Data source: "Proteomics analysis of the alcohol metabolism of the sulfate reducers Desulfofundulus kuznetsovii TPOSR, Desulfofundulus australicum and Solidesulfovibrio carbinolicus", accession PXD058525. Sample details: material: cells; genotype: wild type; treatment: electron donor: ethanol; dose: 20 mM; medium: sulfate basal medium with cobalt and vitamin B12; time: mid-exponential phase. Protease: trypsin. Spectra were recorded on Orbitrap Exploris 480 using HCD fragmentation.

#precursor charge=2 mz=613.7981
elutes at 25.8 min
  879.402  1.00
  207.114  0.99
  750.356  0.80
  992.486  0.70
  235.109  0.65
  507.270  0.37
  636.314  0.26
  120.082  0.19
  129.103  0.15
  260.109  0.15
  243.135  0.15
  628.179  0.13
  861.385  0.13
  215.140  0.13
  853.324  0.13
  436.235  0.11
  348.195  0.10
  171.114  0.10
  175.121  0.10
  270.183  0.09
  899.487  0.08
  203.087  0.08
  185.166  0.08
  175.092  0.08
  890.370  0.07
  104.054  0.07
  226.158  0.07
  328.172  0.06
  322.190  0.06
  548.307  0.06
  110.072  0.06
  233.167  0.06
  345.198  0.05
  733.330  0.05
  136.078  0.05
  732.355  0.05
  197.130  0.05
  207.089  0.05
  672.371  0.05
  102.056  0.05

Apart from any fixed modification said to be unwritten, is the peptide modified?
No.

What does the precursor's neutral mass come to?
In daltons, 1225.582, from (m/z − 1.00728) × 2.

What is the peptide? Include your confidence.
SFLENEANFR
Estimated probability: 0.99

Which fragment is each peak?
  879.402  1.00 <y7>
  207.114  0.99 <a2>
  750.356  0.80 <y6>
  992.486  0.70 <y8>
  235.109  0.65 <b2>
  507.270  0.37 <y4>
  636.314  0.26 <y5>
  120.082  0.19 <imm(F)>
  129.103  0.15 <n/a>
  260.109  0.15 <n/a>
  243.135  0.15 <internal LE>
  628.179  0.13 <n/a>
  861.385  0.13 <y7-H2O>
  215.140  0.13 <internal LE-CO>
  853.324  0.13 <n/a>
  436.235  0.11 <y3>
  348.195  0.10 <b3>
  171.114  0.10 <n/a>
  175.121  0.10 <y1>
  270.183  0.09 <n/a>
  899.487  0.08 <n/a>
  203.087  0.08 <n/a>
  185.166  0.08 <n/a>
  175.092  0.08 <n/a>
  890.370  0.07 <n/a>
  104.054  0.07 <n/a>
  226.158  0.07 <n/a>
  328.172  0.06 <n/a>
  322.190  0.06 <y2>
  548.307  0.06 <n/a>
  110.072  0.06 <n/a>
  233.167  0.06 <n/a>
  345.198  0.05 <n/a>
  733.330  0.05 <y6-NH3>
  136.078  0.05 <n/a>
  732.355  0.05 <y6-H2O>
  197.130  0.05 <n/a>
  207.089  0.05 <n/a>
  672.371  0.05 <n/a>
  102.056  0.05 <imm(E)>

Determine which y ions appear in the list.
y1, y2, y3, y4, y5, y6, y7 and y8.

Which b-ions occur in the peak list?
b2 and b3.

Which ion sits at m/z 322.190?
The peak at m/z 322.190 is assigned to y2, which represents the last 2 residues (FR), charge 1+.

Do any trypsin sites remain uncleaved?
No missed sites.